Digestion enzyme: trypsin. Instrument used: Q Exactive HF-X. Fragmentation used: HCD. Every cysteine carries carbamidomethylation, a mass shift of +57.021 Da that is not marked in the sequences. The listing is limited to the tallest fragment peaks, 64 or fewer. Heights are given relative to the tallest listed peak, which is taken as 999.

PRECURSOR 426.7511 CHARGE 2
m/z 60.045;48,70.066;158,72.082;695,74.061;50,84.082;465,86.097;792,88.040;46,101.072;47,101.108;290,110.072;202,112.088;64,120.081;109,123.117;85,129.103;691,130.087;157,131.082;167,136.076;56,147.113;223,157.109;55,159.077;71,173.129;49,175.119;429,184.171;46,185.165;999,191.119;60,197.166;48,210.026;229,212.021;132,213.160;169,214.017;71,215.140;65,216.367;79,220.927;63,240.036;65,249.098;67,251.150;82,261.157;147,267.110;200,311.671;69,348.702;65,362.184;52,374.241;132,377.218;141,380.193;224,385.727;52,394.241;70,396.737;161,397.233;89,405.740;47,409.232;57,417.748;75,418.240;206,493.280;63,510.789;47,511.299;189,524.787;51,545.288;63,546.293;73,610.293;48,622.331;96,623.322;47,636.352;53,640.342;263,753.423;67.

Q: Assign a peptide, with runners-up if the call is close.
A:
1. VIQ[+0.9840]HLNK [99%]

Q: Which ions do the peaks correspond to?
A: 72.08 (Imm-V) | 84.08 (Imm-K-NH3) | 86.10 (Imm-L/I) | 101.11 (Imm-K) | 110.07 (Imm-H) | 129.10 (y1-H2O) | 130.09 (y1-NH3) | 147.11 (y1) | 185.17 (a2) | 213.16 (b2) | 251.15 (int. HL) | 261.16 (y2) | 267.11 (int. Q[+0.9840]H) | 374.24 (y3) | 377.22 (y6²⁺) | 380.19 (int. IQ[+0.9840]H) | 417.75 (parent-H2O²⁺) | 418.24 (parent-NH3²⁺) | 493.28 (int. IQ[+0.9840]HL) | 511.30 (y4) | 623.32 (y5-NH3) | 640.34 (y5) | 753.42 (y6)

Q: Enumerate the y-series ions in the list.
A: y1, y2, y3, y4, y5 and y6.

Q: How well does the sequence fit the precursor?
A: Theoretical m/z = 426.7505, thus error = +1.3 ppm.

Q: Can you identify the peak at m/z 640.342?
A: Assignment for m/z 640.342: y5, i.e. the last 5 residues (QHLNK), charge 1+.

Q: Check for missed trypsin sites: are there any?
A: No, none.